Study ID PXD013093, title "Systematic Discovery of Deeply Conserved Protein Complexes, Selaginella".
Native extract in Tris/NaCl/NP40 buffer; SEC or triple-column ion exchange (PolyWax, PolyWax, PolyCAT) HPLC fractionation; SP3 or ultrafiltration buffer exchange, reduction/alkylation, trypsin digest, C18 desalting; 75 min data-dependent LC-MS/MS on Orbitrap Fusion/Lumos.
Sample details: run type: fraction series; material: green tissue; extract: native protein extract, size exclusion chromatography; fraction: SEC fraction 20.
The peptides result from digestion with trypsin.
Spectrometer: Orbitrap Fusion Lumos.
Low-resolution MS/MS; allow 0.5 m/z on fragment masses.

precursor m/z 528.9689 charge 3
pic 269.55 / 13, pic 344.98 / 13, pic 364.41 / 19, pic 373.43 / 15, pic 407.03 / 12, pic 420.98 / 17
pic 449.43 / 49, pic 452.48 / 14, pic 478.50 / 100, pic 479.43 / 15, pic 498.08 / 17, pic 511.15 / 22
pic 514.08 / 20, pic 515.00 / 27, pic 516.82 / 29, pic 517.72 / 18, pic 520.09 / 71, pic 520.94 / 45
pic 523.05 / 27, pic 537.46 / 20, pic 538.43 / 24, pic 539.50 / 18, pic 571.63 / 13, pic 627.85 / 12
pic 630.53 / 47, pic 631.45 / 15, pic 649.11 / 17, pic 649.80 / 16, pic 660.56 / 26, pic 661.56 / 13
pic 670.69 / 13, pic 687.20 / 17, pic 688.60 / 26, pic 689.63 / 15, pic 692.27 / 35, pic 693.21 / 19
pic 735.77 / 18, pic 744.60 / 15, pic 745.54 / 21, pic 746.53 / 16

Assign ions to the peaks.
y6 688.60, y7 +G 745.54, y7(2+) 373.43, b5 630.53, b8(2+) +PIG 449.43, b9(2+) +P 498.08, b7(2+) or y8-H2O(2+) 420.98, y4 or y9(2+) 478.50, b5 13C 631.45, y6 13C 689.63

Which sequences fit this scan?
HHELLPIGPLFPSK (prob. 99%)

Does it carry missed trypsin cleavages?
None present.

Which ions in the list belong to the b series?
b5, b8 and b9.

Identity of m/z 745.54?
The ion y7 accounts for m/z 745.54: the last 7 residues (GPLFPSK), charge 1+.

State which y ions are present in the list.
y6 and y7.